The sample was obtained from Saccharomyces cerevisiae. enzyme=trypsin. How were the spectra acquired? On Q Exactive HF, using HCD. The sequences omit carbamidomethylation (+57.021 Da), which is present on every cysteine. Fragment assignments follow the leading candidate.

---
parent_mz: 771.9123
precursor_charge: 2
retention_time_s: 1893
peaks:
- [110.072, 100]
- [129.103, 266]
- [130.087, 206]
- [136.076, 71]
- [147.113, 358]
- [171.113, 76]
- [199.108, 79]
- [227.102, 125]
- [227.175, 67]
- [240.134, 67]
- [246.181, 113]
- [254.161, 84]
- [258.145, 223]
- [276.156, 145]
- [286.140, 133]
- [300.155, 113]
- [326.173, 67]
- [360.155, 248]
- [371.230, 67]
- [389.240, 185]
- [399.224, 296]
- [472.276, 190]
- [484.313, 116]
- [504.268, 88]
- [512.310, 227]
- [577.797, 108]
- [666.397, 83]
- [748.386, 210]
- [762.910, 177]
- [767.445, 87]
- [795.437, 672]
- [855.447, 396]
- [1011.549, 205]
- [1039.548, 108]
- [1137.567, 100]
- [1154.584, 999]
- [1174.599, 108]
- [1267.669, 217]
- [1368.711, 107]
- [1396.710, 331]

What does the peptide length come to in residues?
Its length is 13 residues.

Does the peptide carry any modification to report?
Nope.

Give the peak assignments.
147.113 y1 +K | 276.156 y2 +E | 389.240 y3 +L | 504.268 y4 +D | 748.386 y6 +PF | 254.161 b2 +RP | 666.397 b6 | 795.437 b7 +E | 1154.584 b10 +PFD | 577.797 b10 2+ | 1267.669 b11 +L | 1396.710 b12 +E | 129.103 y1-H2O | 130.087 y1-NH3 | 258.145 y2-H2O | 371.230 y3-H2O | 1368.711 y12-H2O | 1137.567 b10-NH3 | 767.445 a7 | 762.910 parent-H2O 2+ | 171.113 GL internal | 199.108 EP-CO internal | 227.102 EP internal | 300.155 GLE internal | 360.155 PFD internal

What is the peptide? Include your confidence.
1. RPGLELEPFDLEK [99%]